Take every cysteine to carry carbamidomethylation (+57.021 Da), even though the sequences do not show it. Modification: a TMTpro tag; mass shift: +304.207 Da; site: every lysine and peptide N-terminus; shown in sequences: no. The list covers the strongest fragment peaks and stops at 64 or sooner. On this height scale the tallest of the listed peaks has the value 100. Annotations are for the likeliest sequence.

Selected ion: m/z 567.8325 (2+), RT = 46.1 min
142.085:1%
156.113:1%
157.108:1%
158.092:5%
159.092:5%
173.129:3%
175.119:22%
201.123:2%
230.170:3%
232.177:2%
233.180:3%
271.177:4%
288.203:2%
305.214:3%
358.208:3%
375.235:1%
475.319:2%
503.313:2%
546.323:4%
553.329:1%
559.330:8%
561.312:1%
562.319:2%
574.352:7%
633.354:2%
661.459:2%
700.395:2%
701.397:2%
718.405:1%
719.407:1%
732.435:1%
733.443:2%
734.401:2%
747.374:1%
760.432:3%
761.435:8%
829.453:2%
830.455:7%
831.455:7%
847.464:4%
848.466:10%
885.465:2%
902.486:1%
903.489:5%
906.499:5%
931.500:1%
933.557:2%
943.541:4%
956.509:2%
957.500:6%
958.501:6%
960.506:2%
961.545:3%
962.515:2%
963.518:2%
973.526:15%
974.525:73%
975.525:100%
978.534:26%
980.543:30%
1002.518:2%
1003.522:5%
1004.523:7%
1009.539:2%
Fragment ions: y1 +R at 175.119, y2 +L at 288.203, y3 +S at 375.235, y4 +W at 561.312, b2 +PT at 503.313, b3 +A at 574.352, b4 +W at 760.432, b5 +S at 847.464, y1-H2O at 157.108, y1-NH3 at 158.092, y2-NH3 at 271.177, y3-NH3 at 358.208, b5-H2O at 829.453, a2 at 475.319, a4 at 732.435, imm(W) at 159.092, intact tag at 305.214
What it could be:
- PTAWSLR - 99%
PTMs: only the fixed ones; Calculated mass: 1133.6518 Da; Error: -1.2 ppm; Intensity explained: 15%; Source protein: Protein kinase C epsilon type (Prkce, P16054); Position in protein: 20-26; Species: Mus musculus; Precursor neutral mass: 1133.650 Da

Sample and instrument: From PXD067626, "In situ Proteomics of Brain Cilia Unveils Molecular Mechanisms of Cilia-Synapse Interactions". Material from Mus musculus was analysed. Digest: trypsin. Peptide fragmentation: HCD.